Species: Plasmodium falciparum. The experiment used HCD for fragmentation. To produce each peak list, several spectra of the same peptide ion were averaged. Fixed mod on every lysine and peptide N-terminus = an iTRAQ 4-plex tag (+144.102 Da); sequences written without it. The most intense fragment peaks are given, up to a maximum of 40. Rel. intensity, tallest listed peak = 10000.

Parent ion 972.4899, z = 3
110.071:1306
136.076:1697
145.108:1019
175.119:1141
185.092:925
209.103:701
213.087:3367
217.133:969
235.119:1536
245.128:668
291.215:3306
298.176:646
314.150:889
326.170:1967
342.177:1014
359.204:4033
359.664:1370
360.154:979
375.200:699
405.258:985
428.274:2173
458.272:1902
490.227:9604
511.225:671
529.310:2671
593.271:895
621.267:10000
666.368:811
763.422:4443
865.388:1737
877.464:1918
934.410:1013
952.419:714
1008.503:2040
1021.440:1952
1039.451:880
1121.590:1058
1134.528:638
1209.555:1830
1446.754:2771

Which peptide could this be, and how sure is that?
1. TEDMPFSSLGIFPDIIMNPHAVPSR 99%

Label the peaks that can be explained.
110.071 immonium H, 145.108 whole tag, 175.119 y1, 185.092 internal PS, 209.103 internal HA, 213.087 internal PD, 217.133 internal PF-CO, 235.119 internal PH, 245.128 internal PF, 326.170 internal PDI, 342.177 y3-NH3, 359.204 y3, 360.154 internal FPD, 375.200 b2, 458.272 y4, 490.227 b3, 529.310 y5, 593.271 a4, 621.267 b4, 666.368 y6, 763.422 y7, 865.388 b6, 877.464 y8, 934.410 b7-H2O, 952.419 b7, 1008.503 y9, 1021.440 b8-H2O, 1039.451 b8, 1121.590 y10, 1134.528 b9-H2O, 1209.555 b10, 1446.754 y13